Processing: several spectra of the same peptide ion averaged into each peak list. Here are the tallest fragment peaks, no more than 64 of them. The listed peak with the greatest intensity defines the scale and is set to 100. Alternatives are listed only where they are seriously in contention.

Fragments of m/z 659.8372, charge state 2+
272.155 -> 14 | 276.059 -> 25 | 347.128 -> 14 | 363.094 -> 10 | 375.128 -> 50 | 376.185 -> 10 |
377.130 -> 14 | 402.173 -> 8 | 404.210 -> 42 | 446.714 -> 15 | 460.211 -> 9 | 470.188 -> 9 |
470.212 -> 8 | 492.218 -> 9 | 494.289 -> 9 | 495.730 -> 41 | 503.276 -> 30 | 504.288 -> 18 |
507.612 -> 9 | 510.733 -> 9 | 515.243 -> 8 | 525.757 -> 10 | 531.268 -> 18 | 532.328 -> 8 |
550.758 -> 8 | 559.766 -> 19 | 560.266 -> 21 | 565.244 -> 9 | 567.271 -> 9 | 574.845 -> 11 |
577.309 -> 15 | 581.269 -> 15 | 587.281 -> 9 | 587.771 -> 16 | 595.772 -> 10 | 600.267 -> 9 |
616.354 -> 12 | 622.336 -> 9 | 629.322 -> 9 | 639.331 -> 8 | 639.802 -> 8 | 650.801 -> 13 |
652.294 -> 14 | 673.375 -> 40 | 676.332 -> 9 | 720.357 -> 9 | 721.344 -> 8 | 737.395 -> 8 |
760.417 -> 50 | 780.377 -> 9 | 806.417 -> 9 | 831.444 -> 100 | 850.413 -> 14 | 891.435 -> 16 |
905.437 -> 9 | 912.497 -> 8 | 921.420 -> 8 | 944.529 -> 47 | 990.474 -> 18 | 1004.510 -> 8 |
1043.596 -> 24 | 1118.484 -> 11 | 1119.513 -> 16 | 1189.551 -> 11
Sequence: C[+57.0215]DVIASGIVN[+0.9840]AAK, firm
Mods: carbamidomethylation on C1 and deamidation on N10; Monoisotopic mass: 1317.6599 Da; Intensity explained: 44%; Order not shown by the fragments: C1-D2, N10-K13
Peak assignments: y3-NH3 (272.16), b2 (276.06), a3 (347.13), b3 (375.13), y4 (404.21), y5 (503.28), y5 isotope (504.29), y6 (616.35), y7 (673.38), y8 (760.42), y9 (831.44), y10 (944.53), y11 (1043.60)

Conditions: The sample was prepared from Zea mays. Fragmentation = CID.